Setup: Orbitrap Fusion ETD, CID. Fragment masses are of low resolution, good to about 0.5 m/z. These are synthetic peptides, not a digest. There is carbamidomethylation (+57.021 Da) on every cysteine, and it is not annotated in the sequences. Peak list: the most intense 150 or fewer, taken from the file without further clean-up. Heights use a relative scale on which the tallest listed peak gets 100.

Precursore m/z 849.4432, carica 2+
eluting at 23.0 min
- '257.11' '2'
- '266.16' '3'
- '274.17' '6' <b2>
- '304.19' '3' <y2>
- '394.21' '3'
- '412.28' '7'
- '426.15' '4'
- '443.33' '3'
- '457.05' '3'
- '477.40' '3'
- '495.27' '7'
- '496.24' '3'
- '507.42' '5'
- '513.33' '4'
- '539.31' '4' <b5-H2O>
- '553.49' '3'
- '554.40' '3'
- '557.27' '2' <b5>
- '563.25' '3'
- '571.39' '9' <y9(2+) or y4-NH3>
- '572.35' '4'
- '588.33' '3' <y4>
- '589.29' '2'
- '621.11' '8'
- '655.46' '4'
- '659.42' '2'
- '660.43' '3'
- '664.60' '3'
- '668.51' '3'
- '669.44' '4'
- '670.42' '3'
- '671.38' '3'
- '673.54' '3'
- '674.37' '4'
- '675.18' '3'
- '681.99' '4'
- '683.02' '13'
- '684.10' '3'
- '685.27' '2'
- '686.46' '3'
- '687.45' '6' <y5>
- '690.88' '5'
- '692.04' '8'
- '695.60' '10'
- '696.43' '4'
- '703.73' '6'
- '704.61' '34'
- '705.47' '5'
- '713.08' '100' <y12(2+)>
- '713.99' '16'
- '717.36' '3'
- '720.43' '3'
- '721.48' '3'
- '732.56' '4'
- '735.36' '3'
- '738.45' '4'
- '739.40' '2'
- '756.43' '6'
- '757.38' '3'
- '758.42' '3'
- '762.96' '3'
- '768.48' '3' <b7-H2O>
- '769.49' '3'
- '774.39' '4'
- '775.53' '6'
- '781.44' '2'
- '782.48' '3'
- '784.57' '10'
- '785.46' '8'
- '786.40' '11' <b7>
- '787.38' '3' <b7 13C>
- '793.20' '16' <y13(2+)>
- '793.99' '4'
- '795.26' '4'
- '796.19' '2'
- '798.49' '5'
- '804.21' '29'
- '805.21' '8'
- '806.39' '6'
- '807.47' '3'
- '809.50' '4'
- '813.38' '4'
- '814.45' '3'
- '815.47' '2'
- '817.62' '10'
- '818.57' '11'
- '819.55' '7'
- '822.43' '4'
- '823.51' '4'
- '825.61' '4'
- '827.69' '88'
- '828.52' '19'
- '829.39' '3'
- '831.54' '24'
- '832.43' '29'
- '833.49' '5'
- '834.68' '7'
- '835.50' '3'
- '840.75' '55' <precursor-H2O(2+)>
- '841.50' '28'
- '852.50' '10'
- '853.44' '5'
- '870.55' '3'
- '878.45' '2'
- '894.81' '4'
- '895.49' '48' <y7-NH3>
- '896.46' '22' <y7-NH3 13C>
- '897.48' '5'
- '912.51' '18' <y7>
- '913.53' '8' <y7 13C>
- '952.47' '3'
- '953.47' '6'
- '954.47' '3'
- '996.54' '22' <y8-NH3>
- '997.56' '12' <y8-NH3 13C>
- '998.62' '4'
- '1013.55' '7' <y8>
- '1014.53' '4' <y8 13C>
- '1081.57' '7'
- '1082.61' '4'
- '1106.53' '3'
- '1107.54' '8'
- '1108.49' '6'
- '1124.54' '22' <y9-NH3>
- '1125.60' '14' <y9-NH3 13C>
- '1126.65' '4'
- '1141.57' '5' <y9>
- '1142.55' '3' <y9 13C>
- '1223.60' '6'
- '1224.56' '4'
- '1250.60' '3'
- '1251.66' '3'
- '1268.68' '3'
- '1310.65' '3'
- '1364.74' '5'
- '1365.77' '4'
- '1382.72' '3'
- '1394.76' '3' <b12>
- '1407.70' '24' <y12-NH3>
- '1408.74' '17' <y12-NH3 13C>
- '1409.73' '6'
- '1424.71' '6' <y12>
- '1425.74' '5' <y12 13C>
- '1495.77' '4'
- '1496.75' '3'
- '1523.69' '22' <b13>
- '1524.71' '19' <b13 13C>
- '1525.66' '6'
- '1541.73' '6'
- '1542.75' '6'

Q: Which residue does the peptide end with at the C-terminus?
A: R (arginine).

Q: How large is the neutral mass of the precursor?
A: 1696.872 Da; that is (m/z − 1.00728) times 2.

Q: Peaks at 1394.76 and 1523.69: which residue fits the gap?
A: The gap equals 128.93 and corresponds to glutamate (E), which has a residue mass of 129.04.

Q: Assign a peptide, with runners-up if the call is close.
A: LCPSVQTPQVQRER (confidence 0.99)

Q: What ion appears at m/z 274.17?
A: The peak at m/z 274.17 is b2: the first 2 residues (LC), charge 1+.

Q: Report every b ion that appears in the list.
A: b2, b5, b7, b12 and b13.

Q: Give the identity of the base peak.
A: The peak at m/z 713.08 belongs to y12(2+), i.e. the last 12 residues (PSVQTPQVQRER), charge 2+.

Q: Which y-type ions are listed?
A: y2, y4, y5, y7, y8, y9, y12 and y13.